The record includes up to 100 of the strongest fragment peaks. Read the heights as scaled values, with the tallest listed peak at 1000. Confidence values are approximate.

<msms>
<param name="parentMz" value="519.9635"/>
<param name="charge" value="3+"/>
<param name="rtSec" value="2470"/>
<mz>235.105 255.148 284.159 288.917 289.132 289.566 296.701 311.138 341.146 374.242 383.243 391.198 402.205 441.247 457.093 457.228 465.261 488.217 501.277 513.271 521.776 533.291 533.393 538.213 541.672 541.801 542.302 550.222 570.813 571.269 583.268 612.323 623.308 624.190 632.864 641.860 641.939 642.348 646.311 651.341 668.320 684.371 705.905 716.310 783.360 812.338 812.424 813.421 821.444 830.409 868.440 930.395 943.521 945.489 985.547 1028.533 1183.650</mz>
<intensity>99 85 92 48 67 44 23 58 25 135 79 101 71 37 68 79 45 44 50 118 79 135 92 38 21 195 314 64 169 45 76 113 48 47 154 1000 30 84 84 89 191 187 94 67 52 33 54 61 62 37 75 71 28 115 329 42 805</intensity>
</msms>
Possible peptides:
#1 FKVTPPLRTEVDR | 90%
Modifications: none | Elemental formula: C70H116N20O20 | Theoretical neutral mass: 1556.8675 Da | Precursor error: +0.8 ppm | Matched intensity: 43% | Bonds covered: 5 of 12 | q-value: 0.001 | Measured neutral mass: 1556.869 Da
Fragment matches:
| m/z | ion |
|---|---|
| 383.243 | b(7)-H2O++ |
| 533.291 | y(9)-NH3++ |
| 541.801 | y(9)++ |
| 632.864 | y(11)-H2O++ |
| 641.860 | y(11)++ |
| 705.905 | y(12)++ |
| 985.547 | y(8)+ |
| 1183.650 | y(10)+ |

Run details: The sample was obtained from Flavobacterium johnsoniae. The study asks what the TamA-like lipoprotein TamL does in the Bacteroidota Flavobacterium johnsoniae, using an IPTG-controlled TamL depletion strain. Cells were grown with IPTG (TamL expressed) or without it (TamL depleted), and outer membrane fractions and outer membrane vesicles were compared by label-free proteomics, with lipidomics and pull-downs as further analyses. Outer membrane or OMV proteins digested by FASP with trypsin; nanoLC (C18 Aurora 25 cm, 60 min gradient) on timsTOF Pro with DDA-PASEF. Conditions of this sample: medium: CYE medium. Digested with trypsin. Run on timsTOF Pro.